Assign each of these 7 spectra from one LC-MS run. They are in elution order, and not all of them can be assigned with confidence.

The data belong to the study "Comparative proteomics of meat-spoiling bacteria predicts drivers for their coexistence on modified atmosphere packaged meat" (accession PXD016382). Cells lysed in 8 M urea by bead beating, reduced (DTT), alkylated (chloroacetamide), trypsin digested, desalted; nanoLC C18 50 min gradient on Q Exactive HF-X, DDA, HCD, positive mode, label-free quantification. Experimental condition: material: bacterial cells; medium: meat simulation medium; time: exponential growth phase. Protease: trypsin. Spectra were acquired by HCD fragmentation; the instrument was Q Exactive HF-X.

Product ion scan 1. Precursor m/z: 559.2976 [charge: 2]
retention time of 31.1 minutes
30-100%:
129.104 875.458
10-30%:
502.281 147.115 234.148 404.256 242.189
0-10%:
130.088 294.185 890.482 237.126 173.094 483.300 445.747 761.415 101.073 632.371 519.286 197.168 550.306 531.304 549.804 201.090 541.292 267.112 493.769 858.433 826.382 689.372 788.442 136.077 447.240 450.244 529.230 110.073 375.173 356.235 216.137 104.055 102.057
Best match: AEQVEIHYK picked at isotope +1
Chance of being right: 80%
Assignments: y1 = 147.115 | y3 = 447.240 | y5 = 689.372 | y6 = 788.442 | b2 = 201.090 | y1-H2O = 129.104 | y1-NH3 = 130.088 | y7-NH3²⁺ = 450.244 | a2 = 173.094 | imm. Q = 101.073 | imm. E = 102.057 | imm. H = 110.073 | imm. Y = 136.077

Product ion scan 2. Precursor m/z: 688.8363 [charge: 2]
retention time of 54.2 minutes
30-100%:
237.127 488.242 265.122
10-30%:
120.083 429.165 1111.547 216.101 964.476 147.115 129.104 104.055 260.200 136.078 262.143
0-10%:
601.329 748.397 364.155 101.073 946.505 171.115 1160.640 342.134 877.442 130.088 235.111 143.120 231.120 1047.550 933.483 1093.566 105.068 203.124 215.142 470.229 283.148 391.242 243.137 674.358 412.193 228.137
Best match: TYFSEFLPEDK picked at isotope +1
Chance of being right: 99%
Mods: none
Cleavages seen: 8 of 10
Source protein: ATP-dependent helicase/deoxyribonuclease subunit B (addB, A0AAW8RCI4)
Location: 659-669
Taxon: Carnobacterium divergens
Assignments: y1 = 147.115 | y2 = 262.143 | y4 = 488.242 | y5 = 601.329 | y6 = 748.397 | y7 = 877.442 | y8 = 964.476 | y9 = 1111.547 | b2 = 265.122 | b3 = 412.193 | y1-H2O = 129.104 | y1-NH3 = 130.088 | y4-H2O = 470.229 | a2 = 237.127 | internal FS = 235.111 | internal PED = 342.134 | internal FSE = 364.155 | imm. F = 120.083 | imm. Y = 136.078

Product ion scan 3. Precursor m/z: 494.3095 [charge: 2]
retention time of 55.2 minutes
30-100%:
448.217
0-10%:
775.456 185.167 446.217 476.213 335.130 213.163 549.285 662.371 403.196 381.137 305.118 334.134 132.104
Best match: LVLLTSWR
Chance of being right: 75%
Assignments: y4 = 549.285 | y5 = 662.371 | y6 = 775.456 | b2 = 213.163 | a2 = 185.167

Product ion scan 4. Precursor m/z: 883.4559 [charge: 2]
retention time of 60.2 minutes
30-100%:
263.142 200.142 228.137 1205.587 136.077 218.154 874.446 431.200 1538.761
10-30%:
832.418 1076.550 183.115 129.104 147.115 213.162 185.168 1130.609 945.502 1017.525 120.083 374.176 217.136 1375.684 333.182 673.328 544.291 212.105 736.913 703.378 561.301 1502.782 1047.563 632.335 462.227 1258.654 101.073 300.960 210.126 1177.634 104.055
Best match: QVYGIEMIEAAVEN(deam)AK
Chance of being right: 99%
Mods: deamidation on N14
Cleavages seen: 11 of 15
Assignments: y1 = 147.115 | y2 = 218.154 | y3 = 333.182 | y4 = 462.227 | y6 = 632.335 | y7 = 703.378 | y8 = 832.418 | y9 = 945.502 | y10 = 1076.550 | y13 = 1375.684 | y14 = 1538.761 | b2 = 228.137 | y1-H2O = 129.104 | b2-H2O = 210.126 | b3-NH3 = 374.176 | b4-NH3 = 431.200 | b5-NH3 = 544.291 | b6-NH3 = 673.328 | a1 = 101.073 | a2 = 200.142 | prec-H2O²⁺ = 874.446 | internal VY = 263.142 | imm. M = 104.055 | imm. Y = 136.077

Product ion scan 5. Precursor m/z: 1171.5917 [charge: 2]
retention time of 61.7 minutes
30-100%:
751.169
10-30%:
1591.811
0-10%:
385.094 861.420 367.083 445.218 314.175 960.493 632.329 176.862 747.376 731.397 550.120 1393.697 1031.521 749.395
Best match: EIAMIFQDPMTSLNPTM(ox)SIGK picked at isotope +2
Chance of being right: 45%
Assignments: y7 = 749.395 | b3 = 314.175 | b4 = 445.218

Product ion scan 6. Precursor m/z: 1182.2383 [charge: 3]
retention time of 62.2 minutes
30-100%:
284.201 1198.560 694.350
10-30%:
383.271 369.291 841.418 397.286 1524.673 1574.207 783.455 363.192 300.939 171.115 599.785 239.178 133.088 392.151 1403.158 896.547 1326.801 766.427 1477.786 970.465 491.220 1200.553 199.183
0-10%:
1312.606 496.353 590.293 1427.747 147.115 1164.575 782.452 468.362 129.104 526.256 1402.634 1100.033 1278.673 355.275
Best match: IGLIVDENSFEEWDKGLANTNPMEFPAYSEK picked at isotope +1
Chance of being right: 70%
Competing matches: IGLIVDENSFEEWDKGLAN(deam)TNPMEFPAYSEK (10%)
Source protein: Acetyl-coenzyme A carboxylase carboxyl transferase subunit beta (accD, A0AAW8REC1)
Location: 68-98
Taxon: Carnobacterium divergens
Assignments (best match): y1 = 147.115 | y3 = 363.192 | y4 = 526.256 | y6 = 694.350 | y7 = 841.418 | y8 = 970.465 | y10 = 1198.560 | y10²⁺ = 599.785 | y11 = 1312.606 | y24²⁺ = 1402.634 | y26²⁺ = 1524.673 | y27²⁺ = 1574.207 | b2 = 171.115 | b3 = 284.201 | b4 = 397.286 | b5 = 496.353 | y1-H2O = 129.104 | b21-H2O²⁺ = 1164.575 | a4 = 369.291 | a5 = 468.362 | internal GLIV = 383.271

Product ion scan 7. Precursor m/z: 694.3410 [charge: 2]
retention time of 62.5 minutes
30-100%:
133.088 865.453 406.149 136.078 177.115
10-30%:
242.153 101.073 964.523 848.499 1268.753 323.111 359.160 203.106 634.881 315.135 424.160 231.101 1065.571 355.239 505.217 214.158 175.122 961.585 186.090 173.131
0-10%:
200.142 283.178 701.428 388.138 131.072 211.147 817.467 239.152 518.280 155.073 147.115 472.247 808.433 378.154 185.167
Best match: (fo)-MYTVGDYLLER
Chance of being right: 85%
Mods: formylation on the N-terminus
Cleavages seen: 5 of 10
Assignments: y1 = 175.122 | y6 = 808.433 | y7 = 865.453 | y8 = 964.523 | y9 = 1065.571 | b2 = 323.111 | b3 = 424.160 | b3-H2O = 406.149 | b4-H2O = 505.217 | imm. Y = 136.078